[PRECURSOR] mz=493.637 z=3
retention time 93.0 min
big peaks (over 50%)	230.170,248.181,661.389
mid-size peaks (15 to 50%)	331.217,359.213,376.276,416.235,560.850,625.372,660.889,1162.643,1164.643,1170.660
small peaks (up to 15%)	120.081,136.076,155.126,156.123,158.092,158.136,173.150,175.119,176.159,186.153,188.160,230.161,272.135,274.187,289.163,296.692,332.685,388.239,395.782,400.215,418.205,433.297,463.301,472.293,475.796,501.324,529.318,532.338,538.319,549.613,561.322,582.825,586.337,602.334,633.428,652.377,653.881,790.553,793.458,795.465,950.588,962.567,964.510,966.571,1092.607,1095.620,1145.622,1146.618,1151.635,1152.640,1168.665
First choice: (tmt)-EGIC(cam)GK(tmt)K(tmt) (50%); (tmt)-EGLC(cam)GK(tmt)K(tmt) (50%)
The I/L forms fit the peaks equally well.
Neutral mass: 1477.889 Da
Assigned peaks (top candidate):
tag ion 230.170
a1 331.217
b1 359.213
y1 376.276
a2 388.239
y3++ 395.782
b2 416.235
y4++ 475.796
a3 501.324
b3 529.318
y5++ 532.338
y6++ 560.850
y3 790.553
y4 950.588

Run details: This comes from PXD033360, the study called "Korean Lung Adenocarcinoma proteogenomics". The biological source of the sample is Homo sapiens. Recorded for this sample: material: lung tissue; clinical group: never-smoker lung adenocarcinoma without EGFR or ALK alteration; extract: tryptic peptides, high-pH reversed-phase fraction, global proteome; fraction: 8. enzyme=trypsin. The measurements used Q Exactive as the mass spectrometer and HCD for fragmentation.